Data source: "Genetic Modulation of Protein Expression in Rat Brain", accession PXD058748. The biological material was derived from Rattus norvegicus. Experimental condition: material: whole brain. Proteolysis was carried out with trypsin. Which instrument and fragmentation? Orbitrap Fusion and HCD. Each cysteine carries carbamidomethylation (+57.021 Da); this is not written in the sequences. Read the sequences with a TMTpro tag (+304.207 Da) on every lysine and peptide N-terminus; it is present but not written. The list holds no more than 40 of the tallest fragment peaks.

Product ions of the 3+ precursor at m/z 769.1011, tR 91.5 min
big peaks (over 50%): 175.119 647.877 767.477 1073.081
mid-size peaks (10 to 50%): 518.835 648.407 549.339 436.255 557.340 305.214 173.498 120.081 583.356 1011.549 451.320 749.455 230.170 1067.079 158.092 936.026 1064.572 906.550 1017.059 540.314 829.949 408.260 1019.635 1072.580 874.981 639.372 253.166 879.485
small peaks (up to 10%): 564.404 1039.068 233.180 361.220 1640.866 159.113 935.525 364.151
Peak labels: [(175.119, "y1"), (361.220, "y3"), (557.340, "y5"), (767.477, "y7"), (518.835, "y9(2+)"), (583.356, "y10(2+)"), (647.877, "y11(2+)"), (935.525, "y16(2+)"), (436.255, "b1"), (549.339, "b2"), (648.407, "b3"), (749.455, "b4"), (1011.549, "b6"), (874.981, "b12(2+)"), (158.092, "y1-NH3"), (540.314, "y5-NH3"), (906.550, "y8-NH3"), (1019.635, "y9-NH3"), (1640.866, "y14-NH3"), (408.260, "a1"), (364.151, "int TFD"), (120.081, "F immonium"), (305.214, "intact tag"), (936.026, "y16(2+)+i")]
Leading candidate: MLVTFDEELRPLPVSVR (prob. 99%)
Modified residues: only the fixed ones
Formula: C98[13C]7H174N24[15N]2O29S
Precursor error: -0.9 ppm
Matched intensity: 73%
Cleavages seen: 11 of 16
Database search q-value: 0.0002
Taxon: Rattus norvegicus